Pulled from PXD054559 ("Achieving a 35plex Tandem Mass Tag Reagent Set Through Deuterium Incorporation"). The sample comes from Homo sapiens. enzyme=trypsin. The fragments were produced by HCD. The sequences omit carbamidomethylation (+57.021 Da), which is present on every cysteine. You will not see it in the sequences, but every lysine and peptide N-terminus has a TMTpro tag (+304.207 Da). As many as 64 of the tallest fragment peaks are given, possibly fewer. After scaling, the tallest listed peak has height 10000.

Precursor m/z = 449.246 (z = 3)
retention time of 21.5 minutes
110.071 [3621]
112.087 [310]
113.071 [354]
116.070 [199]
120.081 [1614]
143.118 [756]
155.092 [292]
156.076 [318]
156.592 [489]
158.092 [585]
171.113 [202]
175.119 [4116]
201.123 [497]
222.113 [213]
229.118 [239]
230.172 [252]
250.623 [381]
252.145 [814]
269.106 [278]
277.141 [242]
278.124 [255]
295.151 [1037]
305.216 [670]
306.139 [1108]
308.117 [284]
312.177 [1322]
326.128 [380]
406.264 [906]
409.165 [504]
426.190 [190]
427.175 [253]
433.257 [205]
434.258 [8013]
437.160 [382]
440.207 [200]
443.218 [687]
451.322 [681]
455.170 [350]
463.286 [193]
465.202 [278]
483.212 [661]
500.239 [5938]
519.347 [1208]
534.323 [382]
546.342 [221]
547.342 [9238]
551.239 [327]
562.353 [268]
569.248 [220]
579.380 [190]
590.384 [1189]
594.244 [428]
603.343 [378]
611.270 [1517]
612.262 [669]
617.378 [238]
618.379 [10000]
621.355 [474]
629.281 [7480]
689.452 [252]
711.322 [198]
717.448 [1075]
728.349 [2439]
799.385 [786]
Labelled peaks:
mz,ion
175.12,y(1) +R
312.18,y(2) +H
156.59,y(2)^2
443.22,y(3) +M
222.11,y(3)^2
500.24,y(4) +G
250.62,y(4)^2
629.28,y(5) +E
728.35,y(6) +V
799.39,y(7) +A
434.26,b(1) +E
547.34,b(2) +L
618.38,b(3) +A
717.45,b(4) +V
158.09,y(1)-NH3
295.15,y(2)-NH3
426.19,y(3)-NH3
483.21,y(4)-NH3
611.27,y(5)-H2O
306.14,y(5)-H2O^2
711.32,y(6)-NH3
406.26,a(1)
519.35,a(2)
590.38,a(3)
689.45,a(4)
143.12,int AV-CO
171.11,int AV
201.12,int VE-CO
229.12,int VE
269.11,int MH
326.13,int GMH
455.17,int EGMH
110.07,immonium H
112.09,immonium R-NH3
305.22,intact tag
Ranked matches: {"ELAVEGMHR": "firm, 99%"}
Elemental formula: C51[13C]7H97N15[15N]2O17S
Explained intensity: 86%
Cleavages seen: 8 of 8
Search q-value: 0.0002
Protein's organism: Homo sapiens
Precursor neutral mass: 1344.716 Da
Order not fixed by the main ion series: none